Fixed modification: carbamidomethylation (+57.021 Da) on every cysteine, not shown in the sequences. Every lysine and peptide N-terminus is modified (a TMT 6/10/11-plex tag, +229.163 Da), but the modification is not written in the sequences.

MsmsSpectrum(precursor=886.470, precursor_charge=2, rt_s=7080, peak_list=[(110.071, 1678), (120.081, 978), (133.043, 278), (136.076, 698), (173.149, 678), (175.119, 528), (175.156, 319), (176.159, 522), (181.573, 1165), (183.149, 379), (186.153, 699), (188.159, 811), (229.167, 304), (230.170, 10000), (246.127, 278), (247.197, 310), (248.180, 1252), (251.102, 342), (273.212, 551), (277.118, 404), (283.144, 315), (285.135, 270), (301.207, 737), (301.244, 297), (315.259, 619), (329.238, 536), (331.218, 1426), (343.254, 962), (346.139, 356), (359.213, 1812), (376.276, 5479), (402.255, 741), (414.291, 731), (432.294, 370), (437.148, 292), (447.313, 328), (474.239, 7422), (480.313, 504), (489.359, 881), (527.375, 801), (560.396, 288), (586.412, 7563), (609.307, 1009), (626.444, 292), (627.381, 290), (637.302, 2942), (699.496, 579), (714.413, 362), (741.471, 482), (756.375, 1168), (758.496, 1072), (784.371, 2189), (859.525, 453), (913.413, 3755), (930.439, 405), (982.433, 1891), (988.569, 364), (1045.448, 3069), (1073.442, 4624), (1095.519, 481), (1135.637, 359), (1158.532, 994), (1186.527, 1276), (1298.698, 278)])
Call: EDYFECIPLK [99%]
Modified residues: only the fixed ones
Intensity explained: 72%
Backbone bonds with an ion: 9 of 9
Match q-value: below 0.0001
Protein match: Calmin (Clmn, Q8C5W0)
Position in protein: 563-572
Taxon: Mus musculus
Precursor neutral mass: 1770.925 Da
Interpreted peaks: 120.081 is immonium F; 133.043 is immonium C(cam); 136.076 is immonium Y; 230.170 is cleaved tag; 277.118 is int. FE; 331.218 is a1; 359.213 is b1; 376.276 is y1; 437.148 is int. FEC; 474.239 is b2; 489.359 is y2; 586.412 is y3; 609.307 is a3; 637.302 is b3; 699.496 is y4; 756.375 is a4; 784.371 is b4; 859.525 is y5; 913.413 is b5; 988.569 is y6; 1045.448 is a6; 1073.442 is b6; 1135.637 is y7; 1158.532 is a7; 1186.527 is b7; 1298.698 is y8

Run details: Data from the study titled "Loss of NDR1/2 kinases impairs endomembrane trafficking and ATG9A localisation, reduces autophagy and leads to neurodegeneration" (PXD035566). The sample comes from Mus musculus. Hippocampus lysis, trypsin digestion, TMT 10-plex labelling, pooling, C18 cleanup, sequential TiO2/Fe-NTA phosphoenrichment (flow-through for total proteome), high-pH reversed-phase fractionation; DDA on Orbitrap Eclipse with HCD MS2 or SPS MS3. Recorded for this sample: strain: C57BL/6J background; material: hippocampus; time: postnatal day 20; extract: total proteome (phospho-enrichment flow-through), high-pH reversed-phase fraction; tmt mix: 5 control and 5 Ndr1/2 double knockout hippocampi; fraction: high-pH fraction 4. Digestion: trypsin. Acquisition: HCD on Orbitrap Eclipse.